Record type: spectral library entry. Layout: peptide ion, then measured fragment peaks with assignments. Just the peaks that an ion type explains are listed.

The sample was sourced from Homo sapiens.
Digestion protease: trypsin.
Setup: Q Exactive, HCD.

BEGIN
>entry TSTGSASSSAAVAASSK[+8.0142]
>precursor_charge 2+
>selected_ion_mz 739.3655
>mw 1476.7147
# m/z	rel. int.	ion
1188.589	0.458	y14
1131.557	0.525	y13
1044.544	0.452	y12
973.504	1.000	y11
886.464	0.952	y10
799.441	0.539	y9
641.366	0.577	y7
585.795	0.449	y14-H2O++
471.265	0.818	y5
329.190	0.497	y3
329.149	0.385	b4-H2O
171.078	0.336	b2-H2O
159.077	0.397	internal TG
END
Certainty: firm

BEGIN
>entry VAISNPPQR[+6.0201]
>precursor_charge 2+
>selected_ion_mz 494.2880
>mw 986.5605
# m/z	rel. int.	ion
888.494	0.228	y8
817.465	0.569	y7
704.379	1.000	y6
617.343	0.270	y5
503.305	0.954	y4
486.275	0.171	y4-NH3
436.242	0.124	y8-NH3++
284.196	0.080	b3
252.156	0.172	y4++
226.119	0.086	internal PQ
201.124	0.229	internal IS
185.128	0.094	internal AI
181.140	0.232	y1
173.129	0.193	internal IS-CO
171.113	0.681	b2
143.118	0.479	a2
101.072	0.134	imm Q
END
Certainty: firm

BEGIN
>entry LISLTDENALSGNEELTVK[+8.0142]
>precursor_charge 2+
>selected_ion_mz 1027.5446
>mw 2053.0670
# m/z	rel. int.	ion
1827.915	0.094	y17
1627.801	0.276	y15
1526.748	0.269	y14
1411.722	0.154	y13
1282.678	0.335	y12
1168.634	0.336	y11
1097.597	0.607	y10
984.512	1.000	y9
957.493	0.122	b9
897.479	0.484	y8
840.457	0.107	y7
597.374	0.162	y5
468.331	0.216	y4
409.282	0.136	b4-H2O
355.244	0.380	y3
346.125	0.139	internal TDE
314.208	0.535	b3
302.172	0.176	internal SLT
299.171	0.094	internal NAL
296.198	0.529	b3-H2O
284.161	0.104	internal SLT-H2O
254.196	0.180	y2
227.176	0.494	b2
217.082	0.133	internal TD
201.124	0.410	internal IS
199.181	0.738	a2
173.129	0.440	internal IS-CO
155.128	0.343	y1
137.117	0.142	y1-H2O
END
Certainty: firm

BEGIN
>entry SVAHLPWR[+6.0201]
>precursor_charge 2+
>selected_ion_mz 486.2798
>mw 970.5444
# m/z	rel. int.	ion
785.453	0.536	y6
714.415	0.306	y5
577.357	0.630	y4
508.287	0.058	b5
464.272	1.000	y3
447.247	0.081	y3-NH3
395.205	0.246	b4
393.230	0.213	y6++
367.210	0.122	a4
357.712	0.379	y5++
322.189	0.127	internal AHL
251.151	0.191	internal HL
223.156	0.145	internal HL-CO
209.104	0.329	internal AH
187.109	0.419	b2
181.140	0.424	y1
181.109	0.098	internal AH-CO
171.113	0.134	internal VA
159.113	0.848	a2
159.093	0.270	imm W
143.118	0.201	internal VA-CO
110.072	0.563	imm H
END
Certainty: firm